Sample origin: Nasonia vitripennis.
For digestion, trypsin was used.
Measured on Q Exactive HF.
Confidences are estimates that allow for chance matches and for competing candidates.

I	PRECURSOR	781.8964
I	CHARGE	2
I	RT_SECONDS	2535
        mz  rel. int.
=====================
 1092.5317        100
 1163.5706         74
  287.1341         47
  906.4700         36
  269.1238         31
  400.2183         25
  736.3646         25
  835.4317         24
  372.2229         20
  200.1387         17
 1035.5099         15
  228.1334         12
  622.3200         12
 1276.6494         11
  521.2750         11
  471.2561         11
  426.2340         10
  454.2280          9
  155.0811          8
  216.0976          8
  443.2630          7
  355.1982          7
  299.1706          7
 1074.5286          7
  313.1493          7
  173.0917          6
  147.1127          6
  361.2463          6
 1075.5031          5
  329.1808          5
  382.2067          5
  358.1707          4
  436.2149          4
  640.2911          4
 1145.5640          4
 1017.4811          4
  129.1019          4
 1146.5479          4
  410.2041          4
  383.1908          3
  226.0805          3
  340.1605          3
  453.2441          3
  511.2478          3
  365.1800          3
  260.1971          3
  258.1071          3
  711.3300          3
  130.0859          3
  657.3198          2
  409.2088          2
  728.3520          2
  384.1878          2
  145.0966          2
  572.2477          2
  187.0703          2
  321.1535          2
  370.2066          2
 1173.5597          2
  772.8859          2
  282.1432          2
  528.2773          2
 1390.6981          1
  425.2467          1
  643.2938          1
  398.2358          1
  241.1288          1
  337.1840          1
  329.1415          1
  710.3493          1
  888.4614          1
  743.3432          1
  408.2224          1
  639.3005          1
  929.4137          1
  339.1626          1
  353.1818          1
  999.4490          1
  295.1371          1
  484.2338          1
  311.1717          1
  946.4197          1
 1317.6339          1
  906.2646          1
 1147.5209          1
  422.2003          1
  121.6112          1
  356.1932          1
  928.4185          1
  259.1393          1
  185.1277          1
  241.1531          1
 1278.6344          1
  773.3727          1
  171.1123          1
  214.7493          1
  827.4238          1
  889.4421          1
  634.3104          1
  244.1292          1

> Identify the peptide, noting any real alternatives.
* ATNLAGEAVNTC(+57.02)TIK 0.99

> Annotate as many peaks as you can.
147.1127	y1
260.1971	y2
361.2463	y3
521.2750	y4
622.3200	y5
736.3646	y6
835.4317	y7
906.4700	y8
1035.5099	y9
1092.5317	y10
1163.5706	y11
1276.6494	y12
1390.6981	y13
173.0917	b2
287.1341	b3
400.2183	b4
471.2561	b5
528.2773	b6
657.3198	b7
728.3520	b8
827.4238	b9
129.1019	y1-H2O
130.0859	y1-NH3
888.4614	y8-H2O
889.4421	y8-NH3
1074.5286	y10-H2O
1075.5031	y10-NH3
1145.5640	y11-H2O
1146.5479	y11-NH3
155.0811	b2-H2O
269.1238	b3-H2O
382.2067	b4-H2O
383.1908	b4-NH3
453.2441	b5-H2O
454.2280	b5-NH3
511.2478	b6-NH3
640.2911	b7-NH3
710.3493	b8-H2O
711.3300	b8-NH3
145.0966	a2
259.1393	a3
372.2229	a4
443.2630	a5
772.8859	p-H2O^2
171.1123	int(AV)
185.1277	int(LA)
187.0703	int(GE)
200.1387	int(NL-CO)
216.0976	int(TN)
228.1334	int(NL)
258.1071	int(AGE)
299.1706	int(NLA)
311.1717	int(TNL-H2O)
329.1808	int(TNL)
356.1932	int(NLAG)